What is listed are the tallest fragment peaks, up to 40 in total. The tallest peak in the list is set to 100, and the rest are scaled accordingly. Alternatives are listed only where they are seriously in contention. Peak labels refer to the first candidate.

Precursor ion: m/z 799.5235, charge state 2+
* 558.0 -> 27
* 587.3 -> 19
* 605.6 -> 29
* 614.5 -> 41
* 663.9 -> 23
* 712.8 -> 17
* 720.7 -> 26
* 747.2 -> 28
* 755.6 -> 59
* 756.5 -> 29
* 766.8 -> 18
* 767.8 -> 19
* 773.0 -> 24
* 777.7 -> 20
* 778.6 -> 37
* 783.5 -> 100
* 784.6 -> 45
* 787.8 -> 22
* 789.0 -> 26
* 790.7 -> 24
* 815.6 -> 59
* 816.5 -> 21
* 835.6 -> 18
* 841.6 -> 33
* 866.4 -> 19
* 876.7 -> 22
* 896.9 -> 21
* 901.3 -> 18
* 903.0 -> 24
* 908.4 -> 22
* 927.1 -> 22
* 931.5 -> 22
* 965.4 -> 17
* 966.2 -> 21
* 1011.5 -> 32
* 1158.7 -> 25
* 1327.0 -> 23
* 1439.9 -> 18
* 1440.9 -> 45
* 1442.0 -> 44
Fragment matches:
- 783.5: y7
- 815.6: b3 +[TMT6plex]-LK[TMT6plex]D
- 558.0: b6 2+ +IVS
- 614.5: b7 2+ +L
- 1327.0: b8 +V
- 790.7: precursor-H2O 2+
- 784.6: y7 13C
- 816.5: b3 13C
Top hit: [TMT6plex]-LK[TMT6plex]DIVSLVPR (confidence 0.90)
Formula: C68[13C]8H134N16[15N]2O18
Monoisotopic mass: 1597.0333 Da
Precursor error: -0.5 ppm
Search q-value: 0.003
Source protein: Fatty acid CoA ligase Acsl3 (ACSL3, O95573)
Protein positions: 221-230
Observed mass: 1597.032 Da
Residues the ladder does not order: L1-D3, I4-S6, P9-R10

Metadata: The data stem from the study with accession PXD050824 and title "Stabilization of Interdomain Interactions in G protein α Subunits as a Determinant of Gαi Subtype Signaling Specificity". Sample species: Homo sapiens. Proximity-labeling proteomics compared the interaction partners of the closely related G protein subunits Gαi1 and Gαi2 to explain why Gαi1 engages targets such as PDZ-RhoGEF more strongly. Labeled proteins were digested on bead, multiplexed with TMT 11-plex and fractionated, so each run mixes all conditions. Digestion: trypsin. For these measurements the instrument was Orbitrap Fusion and fragmentation was done by CID. Expect fragment mass errors of up to 0.5 m/z.